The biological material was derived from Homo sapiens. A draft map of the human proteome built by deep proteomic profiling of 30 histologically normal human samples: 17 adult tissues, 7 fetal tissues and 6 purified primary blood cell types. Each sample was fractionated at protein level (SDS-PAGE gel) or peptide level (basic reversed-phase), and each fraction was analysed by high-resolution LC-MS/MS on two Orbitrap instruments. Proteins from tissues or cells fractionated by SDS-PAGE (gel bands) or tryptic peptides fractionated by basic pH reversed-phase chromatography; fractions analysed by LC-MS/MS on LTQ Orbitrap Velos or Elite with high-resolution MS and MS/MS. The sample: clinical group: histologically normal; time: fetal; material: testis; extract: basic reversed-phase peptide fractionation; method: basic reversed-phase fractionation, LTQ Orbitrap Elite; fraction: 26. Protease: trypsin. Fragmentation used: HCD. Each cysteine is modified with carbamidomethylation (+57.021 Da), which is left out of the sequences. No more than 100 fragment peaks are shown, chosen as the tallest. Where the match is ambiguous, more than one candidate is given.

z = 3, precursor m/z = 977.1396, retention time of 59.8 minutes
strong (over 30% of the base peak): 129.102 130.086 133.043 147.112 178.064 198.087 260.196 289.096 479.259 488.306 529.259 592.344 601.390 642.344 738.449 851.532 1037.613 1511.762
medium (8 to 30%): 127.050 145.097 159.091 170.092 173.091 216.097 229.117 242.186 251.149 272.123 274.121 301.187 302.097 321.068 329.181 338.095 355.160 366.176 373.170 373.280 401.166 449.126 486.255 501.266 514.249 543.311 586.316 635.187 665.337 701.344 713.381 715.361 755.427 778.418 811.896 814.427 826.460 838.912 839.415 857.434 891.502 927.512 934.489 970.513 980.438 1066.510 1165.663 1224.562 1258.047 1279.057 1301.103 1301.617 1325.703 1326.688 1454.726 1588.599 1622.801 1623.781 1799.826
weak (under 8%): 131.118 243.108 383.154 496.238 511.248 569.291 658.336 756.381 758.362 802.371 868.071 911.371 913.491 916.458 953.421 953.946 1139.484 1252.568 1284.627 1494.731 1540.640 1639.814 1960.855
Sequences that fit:
#1 [Carbamyl]-TALKEDGVLCCQGECQWLHLDLIK, probability 0.99
Modifications: carbamylation on the N-terminus
Elemental formula: C125H201N35O40S3
Residues whose order the peaks leave open: T1-A2, K4-E5
Peaks accounted for: 129.102 y1-18, 130.086 y1-17, 133.043 Imm-C(cam), 147.112 y1, 159.091 Imm-W, 198.087 b2-18, 216.097 b2, 229.117 internal LD, 242.186 y2-18, 251.149 internal LH, 260.196 y2, 272.123 internal DGV, 274.121 internal LC, 289.096 internal CQ, 301.187 a3, 302.097 internal EDG, 321.068 internal CC, 329.181 b3, 355.160 internal KED-18, 366.176 internal HLD, 373.170 internal KED, 373.280 y3, 401.166 internal EDGV, 449.126 internal CCQ, 479.259 internal LHLD, 486.255 internal LKED, 488.306 y4, 569.291 b5-17, 586.316 b5, 601.390 y5, 701.344 b6, 738.449 y6, 756.381 y12^2, 758.362 b7, 811.896 y13-17^2, 839.415 b8-18, 851.532 y7, 857.434 b8, 970.513 b9, 980.438 y15^2, 1037.613 y8, 1165.663 y9, 1279.057 b21^2, 1301.103 y21^2, 1325.703 y10, 1454.726 y11, 1494.731 y12-17, 1511.762 y12, 1622.801 y13-17, 1639.814 y13, 1799.826 y14